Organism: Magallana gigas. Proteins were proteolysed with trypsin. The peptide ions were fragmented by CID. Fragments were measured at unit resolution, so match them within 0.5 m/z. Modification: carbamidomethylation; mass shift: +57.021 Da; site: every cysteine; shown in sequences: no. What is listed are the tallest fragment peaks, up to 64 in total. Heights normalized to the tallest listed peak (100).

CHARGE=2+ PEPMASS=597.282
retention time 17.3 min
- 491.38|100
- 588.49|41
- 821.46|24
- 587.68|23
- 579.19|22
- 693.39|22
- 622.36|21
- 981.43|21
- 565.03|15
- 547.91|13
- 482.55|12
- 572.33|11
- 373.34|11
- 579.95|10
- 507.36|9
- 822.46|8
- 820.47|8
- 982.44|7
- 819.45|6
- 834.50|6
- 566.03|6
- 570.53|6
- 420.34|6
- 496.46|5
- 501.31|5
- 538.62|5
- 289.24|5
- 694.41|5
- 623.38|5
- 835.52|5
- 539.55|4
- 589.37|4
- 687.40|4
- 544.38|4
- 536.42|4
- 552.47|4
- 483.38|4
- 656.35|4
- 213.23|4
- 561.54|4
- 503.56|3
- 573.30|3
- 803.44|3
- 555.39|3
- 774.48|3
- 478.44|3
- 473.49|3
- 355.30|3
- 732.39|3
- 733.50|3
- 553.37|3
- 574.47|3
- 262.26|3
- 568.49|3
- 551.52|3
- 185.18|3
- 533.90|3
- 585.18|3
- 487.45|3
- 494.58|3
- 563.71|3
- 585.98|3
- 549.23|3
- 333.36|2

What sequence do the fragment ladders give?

The neutral mass is 1192.549 Da for the 2+ precursor at m/z 597.282.

y series, read from the C-terminus, beginning at water plus a proton (19.018):
y2 262.26: +243.24 = possibly D + K/Q, or E + N, or G + W, or R + S (order not shown)
y3 333.36: +71.10 = A
y4 420.34: +86.98 = S
y5 507.36: +87.02 = S
y6 622.36: +115.00 = D
y7 693.39: +71.03 = A
y8 821.46: +128.07 = K/Q
y9 981.43: +159.97 = C(+57.02)
Going from the last y ion to the whole peptide (MH+): 212.13 = possibly D + P, or L/I + V (order not shown)

From a start of one proton (1.007), the b ions read from the N-terminal end:
b2 213.23: +212.22 = possibly D + P, or L/I + V (order not shown)
b3 373.34: +160.11 = C(+57.02)
b4 501.31: +127.97 = K/Q
b5 572.33: +71.02 = A
b6 687.40: +115.07 = D
b7 774.48: +87.08 = S

Sequence with mass gaps: {212.22}C(K/Q)ADSSA{243.24}.

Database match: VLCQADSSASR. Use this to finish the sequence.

212.22 Da is VL, whose residues add up to 212.152.
243.24 Da is SR, whose residues add up to 243.133.
The peptide's calculated mass is 1192.551 Da.

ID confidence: 99%
Identified fragments: y2+ (262.26), y3+ (333.36), y4+ (420.34), y5+ (507.36), y6+ (622.36), y7+ (693.39), y8+ (821.46), y9+ (981.43), y9++ (491.38), y10++ (547.91), b2+ (213.23), b3+ (373.34), b4+ (501.31), b5+ (572.33), b6+ (687.40), b7+ (774.48), y8-H2O+ (803.44), y9-H2O++ (482.55), b3-H2O+ (355.30), b5-NH3+ (555.39), a2+ (185.18), a5+ (544.38), parent-H2O++ (588.49), b5+ isotope (573.30), y6+ isotope (623.38), y7+ isotope (694.41), y8+ isotope (822.46), y9+ isotope (982.44)